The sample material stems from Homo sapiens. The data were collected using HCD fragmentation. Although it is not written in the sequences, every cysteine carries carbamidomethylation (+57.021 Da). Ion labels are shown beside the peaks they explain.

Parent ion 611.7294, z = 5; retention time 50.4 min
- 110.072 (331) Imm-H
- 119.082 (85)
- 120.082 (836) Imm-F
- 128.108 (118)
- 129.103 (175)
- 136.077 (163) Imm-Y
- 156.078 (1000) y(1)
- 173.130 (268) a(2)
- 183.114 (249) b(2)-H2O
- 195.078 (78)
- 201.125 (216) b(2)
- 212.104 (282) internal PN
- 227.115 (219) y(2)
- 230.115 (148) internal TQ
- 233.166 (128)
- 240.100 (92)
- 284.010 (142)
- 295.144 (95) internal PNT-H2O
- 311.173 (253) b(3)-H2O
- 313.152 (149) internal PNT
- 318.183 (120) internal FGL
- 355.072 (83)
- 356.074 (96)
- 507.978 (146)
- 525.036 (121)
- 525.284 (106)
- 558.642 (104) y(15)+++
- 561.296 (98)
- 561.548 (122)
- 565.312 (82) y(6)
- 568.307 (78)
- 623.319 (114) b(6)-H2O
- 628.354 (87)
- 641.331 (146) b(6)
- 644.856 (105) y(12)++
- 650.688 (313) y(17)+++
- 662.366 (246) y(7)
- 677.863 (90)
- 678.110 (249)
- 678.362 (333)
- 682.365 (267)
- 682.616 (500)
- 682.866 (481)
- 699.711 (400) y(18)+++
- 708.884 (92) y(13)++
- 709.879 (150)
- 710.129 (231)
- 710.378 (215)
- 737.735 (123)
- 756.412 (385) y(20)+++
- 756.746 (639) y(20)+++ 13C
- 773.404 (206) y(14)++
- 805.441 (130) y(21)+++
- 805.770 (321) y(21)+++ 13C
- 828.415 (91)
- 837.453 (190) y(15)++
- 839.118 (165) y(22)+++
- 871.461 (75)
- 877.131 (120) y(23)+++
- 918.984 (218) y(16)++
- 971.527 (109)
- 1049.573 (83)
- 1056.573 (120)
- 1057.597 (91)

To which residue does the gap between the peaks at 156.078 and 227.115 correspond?
Observed 71.037, residue mass 71.037, matched to alanine (A).

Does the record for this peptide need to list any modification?
No, none.

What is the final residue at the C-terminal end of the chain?
H (histidine).

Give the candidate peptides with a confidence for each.
VTQPNTFGLFLYKEQGYHRLPPGALAH
Estimated confidence: 99%

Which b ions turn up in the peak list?
b2 and b6.

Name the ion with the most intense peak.
m/z 156.078 = y(1); the last residue (H), charge 1+.

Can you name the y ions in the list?
y1, y2, y6, y7, y12, y13, y14, y15, y16, y17, y18, y20, y21, y22 and y23.

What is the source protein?
Ras and Rab interactor 1 (RIN1, Q13671), residues 665 to 691.